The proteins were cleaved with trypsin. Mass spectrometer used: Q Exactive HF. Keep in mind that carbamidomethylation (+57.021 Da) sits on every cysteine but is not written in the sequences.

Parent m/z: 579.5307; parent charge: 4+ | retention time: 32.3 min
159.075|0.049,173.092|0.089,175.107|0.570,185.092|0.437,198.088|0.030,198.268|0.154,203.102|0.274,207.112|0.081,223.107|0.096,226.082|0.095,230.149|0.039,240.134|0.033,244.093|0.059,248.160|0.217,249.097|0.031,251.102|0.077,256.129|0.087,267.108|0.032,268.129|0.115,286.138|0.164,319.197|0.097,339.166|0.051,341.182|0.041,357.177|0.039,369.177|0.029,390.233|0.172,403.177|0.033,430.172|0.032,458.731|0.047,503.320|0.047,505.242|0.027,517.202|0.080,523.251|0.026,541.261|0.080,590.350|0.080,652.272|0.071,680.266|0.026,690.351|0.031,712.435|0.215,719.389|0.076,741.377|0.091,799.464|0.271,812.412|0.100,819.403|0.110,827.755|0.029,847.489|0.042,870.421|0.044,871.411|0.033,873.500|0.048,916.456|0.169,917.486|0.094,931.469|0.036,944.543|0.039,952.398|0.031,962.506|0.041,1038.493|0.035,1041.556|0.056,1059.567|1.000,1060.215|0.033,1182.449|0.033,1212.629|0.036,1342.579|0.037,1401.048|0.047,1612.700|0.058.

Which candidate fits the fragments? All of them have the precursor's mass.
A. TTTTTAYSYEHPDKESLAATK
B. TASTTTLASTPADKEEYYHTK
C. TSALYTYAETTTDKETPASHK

Answer: A, TTTTTAYSYEHPDKESLAATK.

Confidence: very strong
Annotated peaks: 248.16: y2 | 319.20: y3 | 390.23: y4 | 503.32: y5 | 590.35: y6 | 719.39: y7 | 847.49: y8 | 962.51: y9 | 1059.57: y10 | 203.10: b2 | 230.15: y2-H2O | 1041.56: y10-H2O | 185.09: b2-H2O | 286.14: b3-H2O | 175.11: a2 | 173.09: int. TA | 223.11: int. YS-CO | 249.10: int. EH-H2O | 251.10: int. YS | 267.11: int. EH | 341.18: int. PDK | 430.17: int. YEH | 517.20: int. SYEH